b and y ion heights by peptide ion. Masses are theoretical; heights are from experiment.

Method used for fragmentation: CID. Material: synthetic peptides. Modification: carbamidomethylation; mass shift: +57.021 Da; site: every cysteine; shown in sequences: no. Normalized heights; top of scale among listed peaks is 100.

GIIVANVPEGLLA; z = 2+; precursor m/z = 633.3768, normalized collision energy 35
	1063.615;34 [b11]
	982.557;6 [y10]
	950.531;2 [b10]
	893.509;4 [b9]
	883.488;23 [y9]
	812.451;18 [y8]
	764.466;1 [b8]
	698.408;37 [y7]
	667.414;56 [b7]
	599.340;100 [y6]
	568.345;23 [b6]
	502.287;4 [y5]
	454.302;10 [b5]
	383.265;10 [b4]
	284.197;7 [b3]
	203.139;3 [y2]

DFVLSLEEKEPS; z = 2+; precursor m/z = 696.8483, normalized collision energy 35
	1190.594;100 [b10]
	1130.594;2 [y10]
	1061.551;8 [b9]
	1031.526;5 [y9]
	933.456;8 [b8]
	918.441;10 [y8]
	831.409;6 [y7]
	804.414;6 [b7]
	718.325;8 [y6]
	675.371;15 [b6]
	644.327;42 [b11 2+]
	639.335;10 [y11 2+]
	595.801;6 [b10 2+]
	589.283;9 [y5]
	565.801;6 [y10 2+]
	562.287;6 [b5]
	531.279;2 [b9 2+]
	516.266;3 [y9 2+]
	475.255;5 [b4]
	460.240;6 [y4]
	459.724;2 [y8 2+]
	362.171;4 [b3]
	332.145;2 [y3]
	263.103;3 [b2]
	203.103;14 [y2]

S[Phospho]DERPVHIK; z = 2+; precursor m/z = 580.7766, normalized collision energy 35
	1014.440;4 [b8]
	901.356;4 [b7]
	764.297;2 [b6]
	749.478;2 [y6]
	593.377;9 [y5]
	568.176;8 [b4]
	507.724;4 [b8 2+]
	497.277;16 [y8 2+]
	496.324;1 [y4]
	451.182;7 [b7 2+]
	439.764;100 [y7 2+]
	412.075;1 [b3]
	397.256;3 [y3]
	375.243;5 [y6 2+]
	260.197;4 [y2]

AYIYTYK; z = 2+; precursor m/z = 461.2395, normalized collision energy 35
	850.435;2 [y6]
	687.371;100 [y5]
	574.287;33 [y4]
	511.255;1 [b4]
	425.721;3 [y6 2+]
	411.224;4 [y3]
	348.192;10 [b3]
	344.189;3 [y5 2+]
	310.176;1 [y2]
	235.108;33 [b2]

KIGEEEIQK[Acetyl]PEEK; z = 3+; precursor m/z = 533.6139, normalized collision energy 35
	1097.584;6 [b9]
	927.478;10 [b8]
	913.499;2 [y7]
	800.415;85 [y6]
	799.420;52 [b7]
	735.870;3 [y12 2+]
	726.864;20 [b12 2+]
	686.336;69 [b6]
	679.328;6 [y11 2+]
	672.356;89 [y5]
	662.343;11 [b11 2+]
	597.822;1 [b10 2+]
	586.296;4 [y9 2+]
	557.293;5 [b5]
	549.295;77 [b9 2+]
	521.774;10 [y8 2+]
	502.251;100 [y4]
	464.243;40 [b8 2+]
	457.253;28 [y7 2+]
	428.250;9 [b4]
	405.198;1 [y3]
	400.711;69 [y6 2+]
	400.213;13 [b7 2+]
	343.671;3 [b6 2+]
	336.682;22 [y5 2+]
	299.208;5 [b3]
	276.155;7 [y2]
	251.629;10 [y4 2+]
	242.186;4 [b2]

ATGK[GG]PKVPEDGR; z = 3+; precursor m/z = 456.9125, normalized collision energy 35
	796.468;9 [b7]
	697.399;3 [b6]
	672.331;2 [y6]
	649.347;8 [y11 2+]
	598.823;100 [y10 2+]
	597.809;1 [b11 2+]
	573.263;32 [y5]
	570.312;30 [y9 2+]
	569.304;32 [b5]
	511.785;1 [b9 2+]
	476.210;3 [y4]
	472.251;8 [b4]
	449.243;31 [y8 2+]
	447.264;4 [b8 2+]
	400.717;2 [y7 2+]
	398.737;18 [b7 2+]
	347.167;3 [y3]
	336.669;7 [y6 2+]
	287.135;33 [y5 2+]
	232.140;13 [y2]
	230.114;7 [b3]
	173.092;8 [b2]

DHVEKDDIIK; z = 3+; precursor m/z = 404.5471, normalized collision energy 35
	952.437;8 [b8]
	839.353;3 [b7]
	731.430;8 [y6]
	724.326;3 [b6]
	609.299;7 [b5]
	603.335;29 [y5]
	533.264;19 [b9 2+]
	488.308;22 [y4]
	481.204;32 [b4]
	480.274;100 [y8 2+]
	476.722;25 [b8 2+]
	430.740;10 [y7 2+]
	420.180;29 [b7 2+]
	373.281;27 [y3]
	366.219;100 [y6 2+]
	362.667;14 [b6 2+]
	352.162;19 [b3]
	305.153;5 [b5 2+]
	302.171;5 [y5 2+]
	260.197;12 [y2]
	253.093;49 [b2]
	147.113;22 [y1]
	130.602;15 [y2 2+]